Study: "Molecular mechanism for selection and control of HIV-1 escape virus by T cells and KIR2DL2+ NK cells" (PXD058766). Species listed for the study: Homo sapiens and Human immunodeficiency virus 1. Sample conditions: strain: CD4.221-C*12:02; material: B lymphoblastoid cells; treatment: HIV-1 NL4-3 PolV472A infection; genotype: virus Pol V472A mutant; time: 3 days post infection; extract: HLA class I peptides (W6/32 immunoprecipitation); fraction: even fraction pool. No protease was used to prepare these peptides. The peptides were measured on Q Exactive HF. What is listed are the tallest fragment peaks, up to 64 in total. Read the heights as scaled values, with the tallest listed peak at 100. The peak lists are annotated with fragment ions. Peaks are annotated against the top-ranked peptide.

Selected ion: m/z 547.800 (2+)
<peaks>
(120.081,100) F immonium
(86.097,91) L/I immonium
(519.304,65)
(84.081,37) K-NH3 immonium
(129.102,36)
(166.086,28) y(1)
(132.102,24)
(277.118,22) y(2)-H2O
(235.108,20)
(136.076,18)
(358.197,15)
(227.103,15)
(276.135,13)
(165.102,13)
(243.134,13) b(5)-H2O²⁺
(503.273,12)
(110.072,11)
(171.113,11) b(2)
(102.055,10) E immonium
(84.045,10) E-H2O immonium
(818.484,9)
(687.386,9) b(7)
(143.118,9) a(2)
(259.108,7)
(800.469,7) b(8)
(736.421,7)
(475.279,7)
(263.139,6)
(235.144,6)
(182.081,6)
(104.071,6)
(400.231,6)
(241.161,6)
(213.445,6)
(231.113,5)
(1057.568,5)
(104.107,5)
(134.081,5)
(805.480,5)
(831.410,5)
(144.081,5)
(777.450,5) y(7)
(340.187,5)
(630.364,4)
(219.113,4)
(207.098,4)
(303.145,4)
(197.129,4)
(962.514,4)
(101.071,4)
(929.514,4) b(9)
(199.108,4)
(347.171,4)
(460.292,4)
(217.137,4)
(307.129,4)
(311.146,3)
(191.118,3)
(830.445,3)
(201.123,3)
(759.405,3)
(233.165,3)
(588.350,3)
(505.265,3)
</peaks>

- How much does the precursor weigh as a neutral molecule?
  Computed: 1093.585 Da. Method: (m/z − 1.00728) × 2.

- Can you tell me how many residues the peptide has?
  Its length is 10 residues.

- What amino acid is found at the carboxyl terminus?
  That is phenylalanine (F).

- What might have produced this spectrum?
  VAM(+15.99)GKALLEF, confident, 99%

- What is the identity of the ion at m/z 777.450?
  That peak, m/z 777.450, is y(7): the last 7 residues (GKALLEF), charge 1+.